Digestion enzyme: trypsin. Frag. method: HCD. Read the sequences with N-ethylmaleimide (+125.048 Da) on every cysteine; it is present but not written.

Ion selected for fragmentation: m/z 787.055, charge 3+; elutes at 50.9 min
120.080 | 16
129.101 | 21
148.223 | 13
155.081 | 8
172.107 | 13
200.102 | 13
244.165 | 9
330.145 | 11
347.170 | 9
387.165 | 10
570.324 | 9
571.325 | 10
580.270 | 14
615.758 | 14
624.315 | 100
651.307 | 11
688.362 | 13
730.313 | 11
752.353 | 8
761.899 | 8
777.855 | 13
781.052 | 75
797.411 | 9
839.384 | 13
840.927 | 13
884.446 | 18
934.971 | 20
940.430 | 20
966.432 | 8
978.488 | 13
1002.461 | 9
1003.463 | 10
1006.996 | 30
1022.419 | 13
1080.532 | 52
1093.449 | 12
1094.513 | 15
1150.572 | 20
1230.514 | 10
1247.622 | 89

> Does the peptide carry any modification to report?
Nope.

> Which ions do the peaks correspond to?
y6	580.270
y7 +A	651.307
y8 +T	752.353
y9 +S	839.384
y10 +T	940.430
y12 +PL	1150.572
y13 +P	1247.622
y13^2	624.315
y14^2 +K	688.362
y15^2 +F	761.899
y16^2 +A	797.411
y17^2 +S	840.927
y18^2 +S	884.446
y19^2 +T	934.971
y20^2 +S	978.488
y21^2 +G	1006.996
y22^2 +F	1080.532
b2 +QA	200.102
b3 +F	347.170
b3-NH3	330.145
b4-NH3	387.165
b10-H2O	966.432
a2	172.107
prec-H2O^3	781.052
immonium F	120.080

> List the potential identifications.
{"QAFGSTSSAFKPPLTSTASGSSSR": "99%"}

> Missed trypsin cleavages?
No missed sites.

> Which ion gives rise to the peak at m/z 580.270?
The peak at m/z 580.270 is y6: the last 6 residues (SGSSSR), charge 1+.